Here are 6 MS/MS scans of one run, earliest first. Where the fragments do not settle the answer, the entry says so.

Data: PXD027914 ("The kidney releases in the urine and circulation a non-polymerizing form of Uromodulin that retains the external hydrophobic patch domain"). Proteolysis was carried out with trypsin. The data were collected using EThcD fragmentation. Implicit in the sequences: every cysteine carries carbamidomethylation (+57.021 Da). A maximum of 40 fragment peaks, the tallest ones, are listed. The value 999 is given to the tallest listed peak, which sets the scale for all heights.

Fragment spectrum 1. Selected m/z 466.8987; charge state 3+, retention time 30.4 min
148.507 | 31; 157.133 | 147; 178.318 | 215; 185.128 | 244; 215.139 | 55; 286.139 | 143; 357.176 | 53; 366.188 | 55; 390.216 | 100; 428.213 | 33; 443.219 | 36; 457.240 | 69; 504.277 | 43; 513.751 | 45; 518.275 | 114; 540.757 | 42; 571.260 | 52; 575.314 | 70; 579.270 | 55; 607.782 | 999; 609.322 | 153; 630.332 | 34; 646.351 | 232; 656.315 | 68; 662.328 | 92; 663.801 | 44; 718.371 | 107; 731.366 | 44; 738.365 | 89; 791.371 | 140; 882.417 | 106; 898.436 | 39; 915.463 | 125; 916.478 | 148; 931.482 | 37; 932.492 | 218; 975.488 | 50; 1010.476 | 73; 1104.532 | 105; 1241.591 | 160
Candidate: ALGMQSGEAIEHR
Chance of being right: 0.99
Marked peaks: 607.78: y11^2 | 185.13: b2 | 1241.59: c12 | 609.32: z5 | 157.13: a2 | 791.37: c8 | 518.28: c5 | 882.42: z8 | 1104.53: c11 | 390.22: c4 | 662.33: c7 | 738.37: z6 | 1010.48: z9 | 656.32: z12^2 | 579.27: y10^2 | 571.26: z10^2 | 975.49: c10 | 513.75: y9^2 | 898.44: y8 | 443.22: y12^3
Likely co-fragmented peptide: DGIAATVER [z=2] - 286.14: b3 | 357.18: b4 | 428.21: b5 | 504.28: y4 | 575.31: y5 | 646.35: y6

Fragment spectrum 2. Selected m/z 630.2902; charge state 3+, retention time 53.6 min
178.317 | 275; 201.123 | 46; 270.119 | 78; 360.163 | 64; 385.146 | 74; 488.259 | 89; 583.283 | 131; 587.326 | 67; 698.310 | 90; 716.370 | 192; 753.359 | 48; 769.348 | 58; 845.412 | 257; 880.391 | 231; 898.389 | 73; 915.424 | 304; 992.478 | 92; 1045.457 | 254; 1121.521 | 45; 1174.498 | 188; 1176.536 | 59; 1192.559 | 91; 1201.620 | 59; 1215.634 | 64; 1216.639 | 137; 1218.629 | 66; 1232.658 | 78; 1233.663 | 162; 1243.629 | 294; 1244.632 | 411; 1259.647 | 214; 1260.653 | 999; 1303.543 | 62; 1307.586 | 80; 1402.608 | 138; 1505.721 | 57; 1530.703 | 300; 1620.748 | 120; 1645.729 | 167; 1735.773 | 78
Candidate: HDDVVDAEFEEVKDNK
Chance of being right: 0.99
Marked peaks: 1530.70: c13 | 845.41: z7 | 1045.46: c9 | 880.39: c15^2 | 716.37: z6 | 1174.50: c10 | 1645.73: c14 | 1402.61: c12 | 583.28: c5 | 1620.75: z14 | 992.48: z8 | 1192.56: z10 | 698.31: c6 | 488.26: z4 | 1307.59: z11 | 1735.77: z15 | 270.12: c2 | 385.15: c3 | 898.39: c8 | 587.33: z5 | 360.16: z3 | 1303.54: c11 | 769.35: c7 | 1505.72: z13 | 753.36: z13^2 | 1121.52: z9

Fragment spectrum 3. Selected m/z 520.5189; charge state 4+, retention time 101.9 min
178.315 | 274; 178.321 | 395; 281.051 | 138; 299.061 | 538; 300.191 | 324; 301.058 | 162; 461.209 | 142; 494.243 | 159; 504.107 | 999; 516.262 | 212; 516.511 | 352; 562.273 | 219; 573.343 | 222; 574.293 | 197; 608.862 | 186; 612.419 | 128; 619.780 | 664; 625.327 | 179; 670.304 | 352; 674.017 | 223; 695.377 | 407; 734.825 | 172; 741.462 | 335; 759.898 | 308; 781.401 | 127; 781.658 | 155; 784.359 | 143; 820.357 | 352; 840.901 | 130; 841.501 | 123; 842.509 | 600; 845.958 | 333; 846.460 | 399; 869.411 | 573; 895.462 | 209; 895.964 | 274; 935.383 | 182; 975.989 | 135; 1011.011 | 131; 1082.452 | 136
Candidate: WSDREEDFRTEVLGLVK
Chance of being right: 0.99
Marked peaks: 619.78: c9^2 | 842.51: z8 | 869.41: c14^2 | 695.38: z12^2 | 846.46: y14^2 iso1 | 820.36: c6 | 516.51: parent-17^4 iso1 | 670.30: c10^2 | 741.46: z7 | 845.96: y14^2 | 759.90: z13^2 | 895.96: z15^2 iso1 | 573.34: z10^2 | 562.27: c4 | 516.26: parent-17^4 | 895.46: z15^2 | 935.38: c7 | 734.83: c11^2 | 784.36: c12^2 | 1082.45: c8 | 840.90: c13^2 | 612.42: z6 | 841.50: y8-17

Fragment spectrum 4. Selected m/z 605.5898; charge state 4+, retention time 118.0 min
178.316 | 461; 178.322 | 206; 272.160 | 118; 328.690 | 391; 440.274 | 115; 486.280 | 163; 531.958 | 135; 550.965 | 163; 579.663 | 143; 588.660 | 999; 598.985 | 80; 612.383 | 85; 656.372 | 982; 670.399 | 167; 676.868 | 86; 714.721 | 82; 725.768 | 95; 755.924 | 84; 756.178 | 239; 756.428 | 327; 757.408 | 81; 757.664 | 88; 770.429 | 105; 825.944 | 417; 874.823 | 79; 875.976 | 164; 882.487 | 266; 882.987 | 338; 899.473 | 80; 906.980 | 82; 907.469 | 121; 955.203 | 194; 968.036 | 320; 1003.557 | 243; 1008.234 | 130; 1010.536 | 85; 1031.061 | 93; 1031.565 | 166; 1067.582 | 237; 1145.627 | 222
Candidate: DKVRPGDILGALTGEAGIPGAQVGK
Chance of being right: 0.99
Marked peaks: 588.66: b18^3 | 656.37: y7 | 825.94: b17^2 | 328.69: y7^2 | 882.99: b18^2 iso1 | 968.04: c20^2 | 882.49: b18^2 | 1003.56: c21^2 | 1145.63: c24^2 | 670.40: c6 | 1031.57: z22^2 iso1 | 875.98: z19^2 | 550.97: b17^3 | 486.28: z5 | 531.96: b16^3 | 272.16: int(LTG) | 770.43: c15^2 | 1031.06: z22^2 | 676.87: z15^2 | 1010.54: z11

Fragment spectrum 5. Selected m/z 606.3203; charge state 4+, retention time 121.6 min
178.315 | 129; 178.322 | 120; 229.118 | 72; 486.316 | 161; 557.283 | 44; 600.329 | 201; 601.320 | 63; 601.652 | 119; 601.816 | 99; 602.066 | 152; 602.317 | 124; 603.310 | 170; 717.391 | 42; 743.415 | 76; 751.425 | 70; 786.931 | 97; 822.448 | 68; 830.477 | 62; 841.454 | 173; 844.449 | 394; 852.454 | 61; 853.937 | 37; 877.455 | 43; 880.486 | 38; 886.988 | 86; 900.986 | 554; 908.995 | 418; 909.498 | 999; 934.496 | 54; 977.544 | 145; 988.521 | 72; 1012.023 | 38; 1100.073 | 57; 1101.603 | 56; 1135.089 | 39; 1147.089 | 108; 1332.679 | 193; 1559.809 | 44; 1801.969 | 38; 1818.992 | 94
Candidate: HAAPYLEQLHAFVGATLGEAAQK
Chance of being right: 0.90
Marked peaks: 603.31: y6 | 602.07: parent-17^4 | 602.32: parent-17^4 iso1 | 1147.09: c22^2 | 601.82: parent-18^4 | 557.28: c5 | 877.46: z17^2 | 1135.09: z22^2 | 1012.02: c19^2 | 853.94: b16^2

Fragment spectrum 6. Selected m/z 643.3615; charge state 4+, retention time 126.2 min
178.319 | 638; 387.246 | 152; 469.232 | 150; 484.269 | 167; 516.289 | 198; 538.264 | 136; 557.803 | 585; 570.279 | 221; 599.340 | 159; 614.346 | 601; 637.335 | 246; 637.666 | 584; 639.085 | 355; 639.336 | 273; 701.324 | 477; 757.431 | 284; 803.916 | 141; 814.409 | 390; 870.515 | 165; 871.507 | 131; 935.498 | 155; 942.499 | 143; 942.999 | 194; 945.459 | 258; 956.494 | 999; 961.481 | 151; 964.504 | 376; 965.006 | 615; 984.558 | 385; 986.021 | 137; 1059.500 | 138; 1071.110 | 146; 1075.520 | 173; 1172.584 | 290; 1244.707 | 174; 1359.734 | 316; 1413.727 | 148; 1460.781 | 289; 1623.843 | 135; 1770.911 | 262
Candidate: AKGSLKVPADIQAFALNALDVEATK
Chance of being right: 0.60
Marked peaks: 637.34: y12-18^2 | 599.34: b18^3 | 935.50: y18-17^2 | 942.50: y9-18 | 871.51: c17^2